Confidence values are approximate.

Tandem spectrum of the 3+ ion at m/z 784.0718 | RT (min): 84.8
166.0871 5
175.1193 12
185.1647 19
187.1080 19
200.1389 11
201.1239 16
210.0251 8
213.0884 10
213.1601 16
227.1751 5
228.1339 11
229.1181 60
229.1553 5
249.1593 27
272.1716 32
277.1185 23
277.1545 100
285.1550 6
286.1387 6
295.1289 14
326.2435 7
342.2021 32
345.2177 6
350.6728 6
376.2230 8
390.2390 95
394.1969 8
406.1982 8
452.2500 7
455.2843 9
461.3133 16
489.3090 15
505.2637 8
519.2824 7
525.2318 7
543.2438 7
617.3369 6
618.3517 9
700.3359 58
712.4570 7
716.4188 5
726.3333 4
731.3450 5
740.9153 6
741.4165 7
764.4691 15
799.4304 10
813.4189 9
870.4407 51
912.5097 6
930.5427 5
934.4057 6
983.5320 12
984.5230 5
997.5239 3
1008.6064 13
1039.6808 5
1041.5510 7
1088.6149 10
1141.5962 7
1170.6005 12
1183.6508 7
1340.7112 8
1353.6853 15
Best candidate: VELLPDTQTPSWLGLPNNAER 90%
PTMs: none; Mass error: -1.2 ppm; Matched intensity: 31%; Bonds covered: 9 of 20; From protein: Cytoplasmic dynein 1 heavy chain 1 (DYNC1H1, Q14204); Protein positions: 4309-4329; Protein's organism: Homo sapiens; Precursor neutral mass: 2349.194 Da; Stretches of unproven order: V1-E2, P5-T9, P10-W12, P16-E20
Peak labels:
| m/z | ion |
|---|---|
| 175.1193 | y1 |
| 700.3359 | y6 |
| 350.6728 | y6(2+) |
| 813.4189 | y7 |
| 870.4407 | y8 |
| 983.5320 | y9 |
| 1353.6853 | y12 |
| 229.1181 | b2 |
| 342.2021 | b3 |
| 455.2843 | b4 |
| 997.5239 | b9 |
| 201.1239 | a2 |
| 286.1387 | internal-TPS |
| 543.2438 | internal-PDTQT |

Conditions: The origin of the sample is Homo sapiens. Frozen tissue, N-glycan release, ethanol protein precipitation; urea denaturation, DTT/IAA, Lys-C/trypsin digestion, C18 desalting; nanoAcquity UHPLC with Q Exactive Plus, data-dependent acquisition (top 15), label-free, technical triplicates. Recorded for this sample: material: lung tissue; clinical group: lung adenocarcinoma tumor; method: nanoLC-MS/MS, Q Exactive Plus, data-dependent, label-free. MS/MS fragmentation: HCD.